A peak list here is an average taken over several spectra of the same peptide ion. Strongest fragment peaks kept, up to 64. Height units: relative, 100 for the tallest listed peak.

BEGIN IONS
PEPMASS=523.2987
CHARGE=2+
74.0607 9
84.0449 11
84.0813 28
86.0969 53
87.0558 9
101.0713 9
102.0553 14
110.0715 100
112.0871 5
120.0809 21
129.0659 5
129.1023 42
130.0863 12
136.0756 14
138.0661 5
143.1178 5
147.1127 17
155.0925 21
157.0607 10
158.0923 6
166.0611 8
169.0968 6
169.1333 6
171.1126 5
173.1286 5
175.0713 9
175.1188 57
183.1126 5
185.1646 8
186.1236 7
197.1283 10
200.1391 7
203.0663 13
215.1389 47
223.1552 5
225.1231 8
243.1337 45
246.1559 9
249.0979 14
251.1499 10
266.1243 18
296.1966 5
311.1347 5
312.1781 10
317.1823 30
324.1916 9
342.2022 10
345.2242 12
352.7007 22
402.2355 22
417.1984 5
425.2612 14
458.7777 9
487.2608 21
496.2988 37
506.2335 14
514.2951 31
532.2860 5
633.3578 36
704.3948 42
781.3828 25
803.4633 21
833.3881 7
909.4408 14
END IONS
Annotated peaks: E-18 immonium at 84.0449; L/I immonium at 86.0969; a1 at 102.0553; H immonium at 110.0715; R-17 immonium at 112.0871; int VA-28 at 143.1178; y1-17 at 158.0923; int VA at 171.1126; y1 at 175.1188; a2 at 215.1389; int LH-28 at 223.1552; b2-18 at 225.1231; b2 at 243.1337; int LH at 251.1499; y2 at 312.1781; y5^2 at 317.1823; b3-18 at 324.1916; b3 at 342.2022; y6^2 at 352.7007; y7^2 at 402.2355; y3 at 425.2612; y8^2 at 458.7777; y4 at 496.2988; p-18^2 at 514.2951; b5-18 at 532.2860; y5 at 633.3578; y6 at 704.3948; y7 at 803.4633
Candidate: ELVAHALHR
Match probability: 0.99
Formula: C46H76N16O12
Matched intensity: 61%
Taxon: Escherichia coli
Residues whose order the peaks leave open: none

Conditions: The sample material stems from Escherichia coli. Ion dissociation was performed by HCD.